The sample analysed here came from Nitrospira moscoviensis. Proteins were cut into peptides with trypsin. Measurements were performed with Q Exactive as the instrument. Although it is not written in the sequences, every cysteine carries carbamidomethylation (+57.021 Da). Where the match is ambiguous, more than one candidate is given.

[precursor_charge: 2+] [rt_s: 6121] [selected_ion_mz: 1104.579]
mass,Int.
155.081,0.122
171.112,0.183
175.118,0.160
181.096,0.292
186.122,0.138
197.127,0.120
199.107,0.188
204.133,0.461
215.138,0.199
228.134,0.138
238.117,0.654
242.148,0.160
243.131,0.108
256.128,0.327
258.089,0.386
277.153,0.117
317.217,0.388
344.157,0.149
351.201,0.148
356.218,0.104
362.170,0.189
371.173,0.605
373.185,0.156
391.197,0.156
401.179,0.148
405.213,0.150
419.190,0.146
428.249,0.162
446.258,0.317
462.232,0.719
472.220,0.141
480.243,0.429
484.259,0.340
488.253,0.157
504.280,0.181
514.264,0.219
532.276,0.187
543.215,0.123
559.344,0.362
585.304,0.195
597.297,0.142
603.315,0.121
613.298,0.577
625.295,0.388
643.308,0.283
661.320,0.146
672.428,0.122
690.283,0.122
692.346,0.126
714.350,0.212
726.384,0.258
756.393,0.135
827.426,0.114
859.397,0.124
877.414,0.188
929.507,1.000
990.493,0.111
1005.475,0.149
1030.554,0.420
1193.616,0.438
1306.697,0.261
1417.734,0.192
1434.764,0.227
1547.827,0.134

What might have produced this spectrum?
* EIGPTYLQLYTPCILEIGK (secure, 99%)

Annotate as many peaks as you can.
y8 929.507; internal-GPT-H2O 238.117; internal-PCI 371.173; internal-PCILE 613.298; y2 204.133; y10 1193.616; b5-H2O 480.243; y9 1030.554; y3 317.217; y5 559.344; internal-PCIL 484.259; internal-GPT 256.128; y4 446.258; b6-H2O 643.308; y11 1306.697; internal-PCILEI 726.384; y12 1434.764; a2 215.138; y12-NH3 1417.734; internal-PTY 362.170; y4-H2O 428.249; internal-YLQ 405.213; internal-PTY-H2O 344.157; b6 661.320; internal-GPTY 419.190; internal-TPCI 472.220; y2-H2O 186.122; b7-H2O 756.393; y13 1547.827; y6 672.428; internal-PTYLQ 603.315; b2 243.131; internal-ILE 356.218